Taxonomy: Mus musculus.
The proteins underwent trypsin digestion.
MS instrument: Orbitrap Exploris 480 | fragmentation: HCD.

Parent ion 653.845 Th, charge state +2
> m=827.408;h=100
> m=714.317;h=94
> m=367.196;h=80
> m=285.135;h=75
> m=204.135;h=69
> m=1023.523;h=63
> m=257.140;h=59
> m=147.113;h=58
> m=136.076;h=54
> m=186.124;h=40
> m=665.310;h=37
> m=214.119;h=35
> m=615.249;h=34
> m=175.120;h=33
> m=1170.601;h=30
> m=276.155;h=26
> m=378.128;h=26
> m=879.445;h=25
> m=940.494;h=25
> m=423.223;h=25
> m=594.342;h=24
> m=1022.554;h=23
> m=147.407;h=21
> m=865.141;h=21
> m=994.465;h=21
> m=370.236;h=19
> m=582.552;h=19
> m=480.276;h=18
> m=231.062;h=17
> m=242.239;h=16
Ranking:
1) HFDSQVIIYGK | very high, 99%
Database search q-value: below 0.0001
Observed mass: 1305.675 Da
Stretches of unproven order: H1-F2, D3-Q5
Fragment annotation:
> m=827.408;h=100 [b7]
> m=714.317;h=94 [b6]
> m=367.196;h=80 [y3]
> m=285.135;h=75 [b2]
> m=204.135;h=69 [y2]
> m=1023.523;h=63 [none]
> m=257.140;h=59 [a2]
> m=147.113;h=58 [y1]
> m=136.076;h=54 [immonium Y]
> m=186.124;h=40 [y2-H2O]
> m=665.310;h=37 [none]
> m=214.119;h=35 [none]
> m=615.249;h=34 [b5]
> m=175.120;h=33 [none]
> m=1170.601;h=30 [none]
> m=276.155;h=26 [none]
> m=378.128;h=26 [none]
> m=879.445;h=25 [none]
> m=940.494;h=25 [b8]
> m=423.223;h=25 [none]
> m=594.342;h=24 [none]
> m=1022.554;h=23 [y9]
> m=147.407;h=21 [none]
> m=865.141;h=21 [none]
> m=994.465;h=21 [none]
> m=370.236;h=19 [none]
> m=582.552;h=19 [none]
> m=480.276;h=18 [y4]
> m=231.062;h=17 [none]
> m=242.239;h=16 [none]